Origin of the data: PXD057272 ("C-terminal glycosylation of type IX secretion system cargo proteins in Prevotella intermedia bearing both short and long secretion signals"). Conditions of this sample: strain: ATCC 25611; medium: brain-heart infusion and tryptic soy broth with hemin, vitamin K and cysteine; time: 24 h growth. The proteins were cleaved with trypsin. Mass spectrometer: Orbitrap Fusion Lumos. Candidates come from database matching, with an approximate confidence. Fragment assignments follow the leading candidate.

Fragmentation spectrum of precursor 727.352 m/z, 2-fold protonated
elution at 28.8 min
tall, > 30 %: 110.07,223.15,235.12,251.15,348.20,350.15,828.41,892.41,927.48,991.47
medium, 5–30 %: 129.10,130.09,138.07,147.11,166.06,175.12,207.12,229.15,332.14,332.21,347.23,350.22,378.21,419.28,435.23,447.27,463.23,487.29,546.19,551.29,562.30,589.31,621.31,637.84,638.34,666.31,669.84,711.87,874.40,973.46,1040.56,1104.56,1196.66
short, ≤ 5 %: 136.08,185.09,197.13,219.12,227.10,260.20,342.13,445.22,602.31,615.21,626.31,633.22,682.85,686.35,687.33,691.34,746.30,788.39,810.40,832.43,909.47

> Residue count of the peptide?
It contains 13 residues.

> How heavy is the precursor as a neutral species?
1452.689 Da, i.e. (m/z − 1.00728) × 2.

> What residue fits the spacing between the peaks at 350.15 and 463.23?
Here the gap is 113.08, a match for leucine or isoleucine (L/I) with its residue mass of 113.08.

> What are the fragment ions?
147.11: y1 | 260.20: y2 | 347.23: y3 | 551.29: y5 | 666.31: y6 | 892.41: y8 | 991.47: y9 | 1104.56: y10 | 621.31: y11^2 | 669.84: y12^2 | 350.15: b3 | 463.23: b4 | 562.30: b5 | 788.39: b7 | 129.10: y1-H2O | 130.09: y1-NH3 | 487.29: y5-CH4SO | 602.31: y6-CH4SO | 828.41: y8-CH4SO | 874.40: y8-H2O | 927.48: y9-CH4SO | 973.46: y9-H2O | 1040.56: y10-CH4SO | 589.31: y11-CH4SO^2 | 637.84: y12-CH4SO^2 | 332.14: b3-H2O | 445.22: b4-H2O | 185.09: a2 | 435.23: a4 | 197.13: internal-VP | 207.12: internal-PH-CO | 223.15: internal-HI-CO | 227.10: internal-PE | 235.12: internal-PH | 251.15: internal-HI | 342.13: internal-PED | 348.20: internal-PHI | 350.22: internal-HIV | 447.27: internal-PHIV | 546.19: internal-PEDGM(+15.99) | 633.22: internal-PEDGM(+15.99)S | 110.07: imm. H | 638.34: y12-CH4SO^2 M+1

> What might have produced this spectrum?
  DPHIVPEDGM(+15.99)SLK [very strong]

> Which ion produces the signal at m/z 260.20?
Ion y2 is the peak at m/z 260.20: the last 2 residues (LK), charge 1+.

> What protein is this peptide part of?
Uncharacterized protein (CTM46_01885, A0A2D3LI64), residues 60 to 72 (other genes whose proteins hold it: 4).

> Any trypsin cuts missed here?
No site was missed.